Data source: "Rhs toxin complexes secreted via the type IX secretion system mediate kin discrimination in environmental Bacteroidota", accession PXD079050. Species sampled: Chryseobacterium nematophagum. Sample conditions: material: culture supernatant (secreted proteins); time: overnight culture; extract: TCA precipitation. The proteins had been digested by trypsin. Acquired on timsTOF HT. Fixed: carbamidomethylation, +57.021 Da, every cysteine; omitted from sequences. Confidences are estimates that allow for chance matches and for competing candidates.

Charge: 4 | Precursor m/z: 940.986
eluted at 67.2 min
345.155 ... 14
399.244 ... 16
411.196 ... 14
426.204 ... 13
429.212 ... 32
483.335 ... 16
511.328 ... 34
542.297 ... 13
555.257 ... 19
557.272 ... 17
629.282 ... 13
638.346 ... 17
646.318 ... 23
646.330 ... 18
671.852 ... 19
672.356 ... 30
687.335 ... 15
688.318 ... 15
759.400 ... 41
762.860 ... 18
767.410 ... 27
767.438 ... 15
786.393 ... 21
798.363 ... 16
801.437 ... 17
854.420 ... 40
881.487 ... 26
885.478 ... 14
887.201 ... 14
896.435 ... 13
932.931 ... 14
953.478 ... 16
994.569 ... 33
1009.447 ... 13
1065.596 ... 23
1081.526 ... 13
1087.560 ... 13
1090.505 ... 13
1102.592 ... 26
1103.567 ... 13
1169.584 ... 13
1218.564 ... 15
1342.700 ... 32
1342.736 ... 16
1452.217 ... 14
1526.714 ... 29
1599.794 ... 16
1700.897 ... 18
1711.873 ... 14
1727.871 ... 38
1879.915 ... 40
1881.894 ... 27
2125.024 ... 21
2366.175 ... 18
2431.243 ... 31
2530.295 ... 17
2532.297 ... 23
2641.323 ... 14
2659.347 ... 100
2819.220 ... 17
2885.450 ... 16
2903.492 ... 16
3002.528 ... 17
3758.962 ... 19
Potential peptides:
1. VLNALQQNIANYEQQFGEIKEVEPFVLGASNVQA (fairly high)
Modifications: none
Formula: C168H262N44O54
Explained intensity: 44%
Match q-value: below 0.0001
From protein: DUF3467 domain-containing protein (D1631_16835, A0A3M7L7V4)
Position in protein: 68-101
Taxon: Chryseobacterium nematophagum
Precursor neutral mass: 3759.915 Da
Residues whose order the peaks leave open: V1-L5, N11-Y12, E13-Q14, F16-E18, I19-E21, P24-F25, G28-A34
Peak assignments:
int SNVQ 429.212
b5 511.328
y7-NH3 629.282
y7 646.318
y8 759.400
b7 767.438
b8 881.487
b9 994.569
b10 1065.596
y11 1102.592
b12 1342.700
b25(2+) 1452.217
b14 1599.794
y16 1700.897
b15 1727.871
b21 2431.243
b22 2530.295
b23-H2O 2641.323
b23 2659.347
b25-H2O 2885.450
b25 2903.492
b26 3002.528